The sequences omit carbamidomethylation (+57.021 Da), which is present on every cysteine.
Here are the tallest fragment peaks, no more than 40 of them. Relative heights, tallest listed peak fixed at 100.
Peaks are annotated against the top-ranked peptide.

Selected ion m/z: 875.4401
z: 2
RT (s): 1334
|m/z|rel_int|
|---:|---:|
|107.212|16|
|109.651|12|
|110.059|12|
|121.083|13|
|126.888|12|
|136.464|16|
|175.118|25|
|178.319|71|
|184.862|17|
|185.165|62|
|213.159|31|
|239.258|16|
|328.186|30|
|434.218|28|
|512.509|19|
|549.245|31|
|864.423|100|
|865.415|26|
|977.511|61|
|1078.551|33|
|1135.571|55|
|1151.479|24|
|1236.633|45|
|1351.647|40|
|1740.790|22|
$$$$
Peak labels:
ion	m/z
y1	175.118
y3	434.218
y4	549.245
y7	864.423
y8	977.511
y9	1078.551
y10	1135.571
y11	1236.633
y12	1351.647
b2	213.159
b3	328.186
a2	185.165
Best hit: VLDADTGTITTIDCVR
Reliability: near certain
Other possibilities: -
Elemental formula: C72H124N20O28S
Precursor mass error: +2.4 ppm
Cleavages seen: 11 of 15
Residues whose order the peaks leave open: V1-L2, T10-I12, C14-V15

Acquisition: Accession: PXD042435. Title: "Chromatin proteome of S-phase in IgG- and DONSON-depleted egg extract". Taxon: Xenopus laevis. Experimental condition: material: egg extract replicating chromatin; fraction: band 04. For digestion, trypsin was used. The measurements were made on Orbitrap Fusion Lumos.